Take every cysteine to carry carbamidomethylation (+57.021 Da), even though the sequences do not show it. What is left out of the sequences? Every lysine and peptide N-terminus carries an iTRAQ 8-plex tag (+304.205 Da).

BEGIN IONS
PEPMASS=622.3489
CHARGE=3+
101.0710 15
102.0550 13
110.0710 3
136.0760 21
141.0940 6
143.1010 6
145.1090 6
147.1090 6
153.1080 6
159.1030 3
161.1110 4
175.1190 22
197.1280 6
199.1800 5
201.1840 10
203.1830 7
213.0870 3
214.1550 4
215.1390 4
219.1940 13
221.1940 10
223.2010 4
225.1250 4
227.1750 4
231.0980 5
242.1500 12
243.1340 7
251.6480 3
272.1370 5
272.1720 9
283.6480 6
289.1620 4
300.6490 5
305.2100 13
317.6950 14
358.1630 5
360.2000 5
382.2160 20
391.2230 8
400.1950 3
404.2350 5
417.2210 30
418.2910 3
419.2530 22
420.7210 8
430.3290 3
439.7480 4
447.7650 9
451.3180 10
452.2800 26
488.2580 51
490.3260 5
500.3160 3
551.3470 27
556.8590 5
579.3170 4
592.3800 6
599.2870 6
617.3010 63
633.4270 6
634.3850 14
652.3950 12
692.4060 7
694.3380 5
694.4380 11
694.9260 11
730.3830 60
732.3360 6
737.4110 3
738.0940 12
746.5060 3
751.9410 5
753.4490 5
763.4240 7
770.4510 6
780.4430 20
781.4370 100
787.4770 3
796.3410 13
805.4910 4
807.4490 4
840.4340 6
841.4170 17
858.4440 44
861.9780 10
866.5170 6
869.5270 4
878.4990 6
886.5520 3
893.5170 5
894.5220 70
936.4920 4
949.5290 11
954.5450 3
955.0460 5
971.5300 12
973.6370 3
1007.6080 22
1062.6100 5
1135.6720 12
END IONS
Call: FVTELLQLEAGANR - very high, 99%
Formula: C76[13C]7H137N22[15N]O25
Mass error: -6.0 ppm
Matched intensity: 62%
Bonds covered: 13 of 13
Protein: Uncharacterized protein (PTTT1_LOCUS22169, A0A8J9X2B5)
Protein positions: 281-294
Protein's organism: Phaeodactylum tricornutum
Measured neutral mass: 1864.025 Da
Residues whose order the peaks leave open: none
Fragment ions:
- 101.0710: imm Q
- 102.0550: imm E
- 175.1190: y1
- 199.1800: internal LL-CO
- 213.0870: internal TE-H2O
- 214.1550: internal LQ-CO
- 215.1390: internal EL-CO
- 225.1250: internal EL-H2O
- 227.1750: internal LL
- 231.0980: internal TE
- 242.1500: internal LQ
- 243.1340: internal EL
- 272.1370: y2-NH3
- 289.1620: y2
- 305.2100: intact tag
- 360.2000: y3
- 400.1950: y4-NH3
- 417.2210: y4
- 420.7210: y8-H2O^2+
- 452.2800: b1
- 488.2580: y5
- 551.3470: b2
- 599.2870: y6-H2O
- 617.3010: y6
- 634.3850: b3-H2O
- 652.3950: b3
- 730.3830: y7
- 753.4490: a4
- 763.4240: b4-H2O
- 781.4370: b4
- 840.4340: y8-H2O
- 841.4170: y8-NH3
- 858.4440: y8
- 894.5220: b5
- 971.5300: y9
- 1007.6080: b6
- 1135.6720: b7

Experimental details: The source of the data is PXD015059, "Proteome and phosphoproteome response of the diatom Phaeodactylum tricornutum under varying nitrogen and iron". The specimen is from Phaeodactylum tricornutum. Sample conditions: material: cells. The proteins underwent trypsin digestion. Spectra from LTQ Orbitrap Velos.